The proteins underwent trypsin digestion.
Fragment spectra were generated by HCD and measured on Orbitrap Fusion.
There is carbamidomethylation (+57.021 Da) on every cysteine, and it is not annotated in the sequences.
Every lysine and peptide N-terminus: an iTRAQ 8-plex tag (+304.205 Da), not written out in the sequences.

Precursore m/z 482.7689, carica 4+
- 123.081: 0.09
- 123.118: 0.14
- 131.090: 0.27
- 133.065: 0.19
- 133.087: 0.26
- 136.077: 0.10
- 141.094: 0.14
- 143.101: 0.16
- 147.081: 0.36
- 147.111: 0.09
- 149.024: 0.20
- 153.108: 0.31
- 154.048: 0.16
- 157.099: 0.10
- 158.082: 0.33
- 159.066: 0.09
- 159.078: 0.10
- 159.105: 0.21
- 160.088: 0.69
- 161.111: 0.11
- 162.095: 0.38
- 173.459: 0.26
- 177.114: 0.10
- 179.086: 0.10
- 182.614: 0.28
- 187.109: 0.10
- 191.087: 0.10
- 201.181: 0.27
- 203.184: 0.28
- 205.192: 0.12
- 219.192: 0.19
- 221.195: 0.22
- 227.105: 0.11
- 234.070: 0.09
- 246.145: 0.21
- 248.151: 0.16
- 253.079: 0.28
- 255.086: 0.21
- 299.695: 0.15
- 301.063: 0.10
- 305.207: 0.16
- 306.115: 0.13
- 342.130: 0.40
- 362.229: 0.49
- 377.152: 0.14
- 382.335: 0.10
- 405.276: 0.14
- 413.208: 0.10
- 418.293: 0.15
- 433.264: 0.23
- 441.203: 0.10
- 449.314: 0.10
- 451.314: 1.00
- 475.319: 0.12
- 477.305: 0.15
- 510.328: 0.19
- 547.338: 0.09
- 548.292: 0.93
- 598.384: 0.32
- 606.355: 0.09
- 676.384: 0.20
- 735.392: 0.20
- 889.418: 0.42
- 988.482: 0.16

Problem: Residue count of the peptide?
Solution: The peptide is 13 residues long.

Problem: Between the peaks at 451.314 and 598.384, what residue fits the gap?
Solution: With a residue mass of 147.068, phenylalanine (F) matches the gap of 147.070.

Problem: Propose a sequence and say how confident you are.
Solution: GADPEDVITGAFK
Certainty: 99%

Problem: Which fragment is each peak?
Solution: y1+ (451.31); b3+ (548.29); b1+ (362.23); b6+ (889.42); y2+ (598.38); b2+ (433.26); b7+ (988.48); y2++ (299.70); a2+ (405.28)

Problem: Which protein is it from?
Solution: Myosin light chain 11 (MYL11, A0A5G2RLS9), residues 133 to 145 (shared; other genes: 2).